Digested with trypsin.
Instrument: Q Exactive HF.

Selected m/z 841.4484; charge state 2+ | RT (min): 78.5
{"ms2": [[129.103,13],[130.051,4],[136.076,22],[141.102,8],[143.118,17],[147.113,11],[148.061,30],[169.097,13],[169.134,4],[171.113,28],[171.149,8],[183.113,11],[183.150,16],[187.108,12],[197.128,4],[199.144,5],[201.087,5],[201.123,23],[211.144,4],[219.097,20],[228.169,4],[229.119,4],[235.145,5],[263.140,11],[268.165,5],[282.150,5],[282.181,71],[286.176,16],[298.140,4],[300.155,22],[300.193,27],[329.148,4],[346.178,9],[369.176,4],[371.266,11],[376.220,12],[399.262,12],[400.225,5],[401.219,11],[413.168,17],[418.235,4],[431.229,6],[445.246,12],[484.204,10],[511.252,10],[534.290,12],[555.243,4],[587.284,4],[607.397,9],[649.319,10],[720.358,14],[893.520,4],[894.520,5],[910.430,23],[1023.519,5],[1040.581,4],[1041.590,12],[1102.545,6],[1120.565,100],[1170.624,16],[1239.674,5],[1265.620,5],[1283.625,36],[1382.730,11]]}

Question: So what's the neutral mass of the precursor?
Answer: 1680.882 Da. Working: subtract the proton mass 1.00728 from the m/z, then multiply by 2.

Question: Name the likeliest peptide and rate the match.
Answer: LSVVYPIW[+3.9949]ADSATQK (prob. 90%)

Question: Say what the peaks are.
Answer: y1 (147.113) | y3 (376.220) | y5 (534.290) | y6 (649.319) | y7 (720.358) | y8 (910.430) | y9 (1023.519) | y10 (1120.565) | y11 (1283.625) | b2 (201.123) | b3 (300.193) | b4 (399.262) | y1-H2O (129.103) | y10-H2O (1102.545) | y11-H2O (1265.620) | b2-H2O (183.113) | b3-H2O (282.181) | a4 (371.266) | internal SV-H2O (169.097) | internal VV-CO (171.149) | internal PI-CO (183.150) | internal SV (187.108) | internal VV (199.144) | internal PI (211.144) | internal VY-CO (235.145) | internal VY (263.140) | internal SVV-H2O (268.165) | internal SVV (286.176) | internal PIW[+3.9949] (401.219) | internal PIW[+3.9949]AD (587.284) | imm(Y) (136.076)

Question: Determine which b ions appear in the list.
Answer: b2, b3 and b4.